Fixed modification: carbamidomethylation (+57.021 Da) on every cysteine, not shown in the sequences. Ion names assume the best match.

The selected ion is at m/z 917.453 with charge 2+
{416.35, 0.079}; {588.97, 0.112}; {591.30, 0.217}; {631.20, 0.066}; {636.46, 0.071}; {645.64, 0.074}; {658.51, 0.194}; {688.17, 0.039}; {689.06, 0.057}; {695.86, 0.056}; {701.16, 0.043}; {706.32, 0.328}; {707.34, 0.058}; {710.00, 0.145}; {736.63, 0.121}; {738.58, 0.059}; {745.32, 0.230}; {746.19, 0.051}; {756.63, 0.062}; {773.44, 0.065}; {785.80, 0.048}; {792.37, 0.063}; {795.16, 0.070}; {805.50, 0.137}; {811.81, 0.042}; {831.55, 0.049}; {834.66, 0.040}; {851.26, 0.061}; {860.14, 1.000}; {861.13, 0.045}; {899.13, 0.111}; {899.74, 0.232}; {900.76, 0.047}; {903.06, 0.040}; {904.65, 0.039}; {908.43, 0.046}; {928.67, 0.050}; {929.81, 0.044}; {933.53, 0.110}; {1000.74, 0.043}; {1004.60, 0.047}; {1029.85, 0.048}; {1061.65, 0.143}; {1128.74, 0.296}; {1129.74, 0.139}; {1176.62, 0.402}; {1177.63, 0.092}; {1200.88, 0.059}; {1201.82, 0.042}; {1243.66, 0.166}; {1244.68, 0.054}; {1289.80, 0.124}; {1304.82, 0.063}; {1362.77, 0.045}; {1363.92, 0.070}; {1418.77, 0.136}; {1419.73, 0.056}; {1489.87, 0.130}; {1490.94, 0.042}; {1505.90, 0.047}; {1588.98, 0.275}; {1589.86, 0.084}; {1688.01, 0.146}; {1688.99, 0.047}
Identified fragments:
416.35	y4
658.51	y6 +IE
773.44	y7 +D
1029.85	y9 +QQ
1128.74	y10 +V
1243.66	y11 +D
1505.90	y13 +FD
831.55	y14++ +R
860.14	y15++ +G
591.30	b5
706.32	b6 +D
805.50	b7 +V
933.53	b8 +Q
1061.65	b9 +Q
1176.62	b10 +D
588.97	b10++
1289.80	b11 +I
1418.77	b12 +E
710.00	b12++
1489.87	b13 +A
1588.98	b14 +V
1688.01	b15 +V
756.63	y7-NH3
736.63	b13-H2O++
707.34	b6 isotope
1129.74	y10 isotope
1177.63	b10 isotope
1244.68	y11 isotope
1419.73	b12 isotope
1490.94	b13 isotope
1589.86	b14 isotope
1688.99	b15 isotope
Possible sequences:
#1 DGRFDDVQQDIEAVVK, 0.99
PTMs: none
Monoisotopic mass: 1832.8905 Da
Intensity explained: 71%
Backbone bonds with an ion: 14 of 15
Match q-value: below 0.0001

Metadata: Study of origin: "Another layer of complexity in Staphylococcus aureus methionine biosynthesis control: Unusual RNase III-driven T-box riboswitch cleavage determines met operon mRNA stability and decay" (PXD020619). The sample is from Staphylococcus aureus subsp. aureus str. Newman. The proteins had been digested by trypsin. The fragmentation method was CID. Fragment masses are of low resolution, good to about 0.5 m/z.